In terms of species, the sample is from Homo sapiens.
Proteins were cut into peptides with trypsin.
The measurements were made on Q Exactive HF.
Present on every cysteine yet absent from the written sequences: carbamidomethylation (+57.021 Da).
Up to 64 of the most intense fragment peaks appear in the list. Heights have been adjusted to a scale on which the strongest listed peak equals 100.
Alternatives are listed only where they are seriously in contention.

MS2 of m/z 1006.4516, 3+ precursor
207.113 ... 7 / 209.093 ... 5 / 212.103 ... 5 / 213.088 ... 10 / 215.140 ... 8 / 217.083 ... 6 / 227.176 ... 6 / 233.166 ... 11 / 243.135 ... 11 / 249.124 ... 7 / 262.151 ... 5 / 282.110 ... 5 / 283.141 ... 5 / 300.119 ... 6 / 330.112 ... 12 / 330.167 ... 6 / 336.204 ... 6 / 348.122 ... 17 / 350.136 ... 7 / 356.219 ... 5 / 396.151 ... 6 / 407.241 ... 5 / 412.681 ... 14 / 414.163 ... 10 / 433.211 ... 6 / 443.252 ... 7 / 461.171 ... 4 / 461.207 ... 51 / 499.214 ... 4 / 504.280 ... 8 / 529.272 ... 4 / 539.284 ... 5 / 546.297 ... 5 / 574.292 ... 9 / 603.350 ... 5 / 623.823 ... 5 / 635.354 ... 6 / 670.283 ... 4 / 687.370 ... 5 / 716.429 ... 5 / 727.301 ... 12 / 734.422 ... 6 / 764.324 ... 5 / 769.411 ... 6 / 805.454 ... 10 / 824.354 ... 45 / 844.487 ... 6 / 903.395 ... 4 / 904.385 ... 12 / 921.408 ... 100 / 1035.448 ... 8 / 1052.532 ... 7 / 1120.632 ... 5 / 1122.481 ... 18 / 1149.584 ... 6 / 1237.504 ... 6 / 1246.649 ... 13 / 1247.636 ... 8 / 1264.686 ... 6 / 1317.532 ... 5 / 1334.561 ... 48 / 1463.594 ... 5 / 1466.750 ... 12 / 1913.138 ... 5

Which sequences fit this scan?
MSEIILEFESFDLEPDSNPPGGMFCR
Certainty: secure, 99%
Also possible: none in contention

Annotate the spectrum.
| m/z | ion |
|---|---|
| 670.283 | y5 |
| 727.301 | y6 |
| 824.354 | y7 |
| 412.681 | y7++ |
| 921.408 | y8 |
| 1035.448 | y9 |
| 1122.481 | y10 |
| 1237.504 | y11 |
| 1334.561 | y12 |
| 1463.594 | y13 |
| 348.122 | b3 |
| 461.207 | b4 |
| 574.292 | b5 |
| 687.370 | b6 |
| 904.385 | y8-NH3 |
| 1317.532 | y12-NH3 |
| 330.112 | b3-H2O |
| 433.211 | a4 |
| 546.297 | a5 |
| 212.103 | int. NP |
| 213.088 | int. PD |
| 215.140 | int. EI-CO |
| 217.083 | int. SE |
| 227.176 | int. II |
| 243.135 | int. EI |
| 282.110 | int. PDS-H2O |
| 300.119 | int. PDS |
| 330.167 | int. SEI |
| 350.136 | int. SFD |
| 356.219 | int. EII |
| 414.163 | int. PDSN |
| 443.252 | int. SEII |

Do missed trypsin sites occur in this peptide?
None present.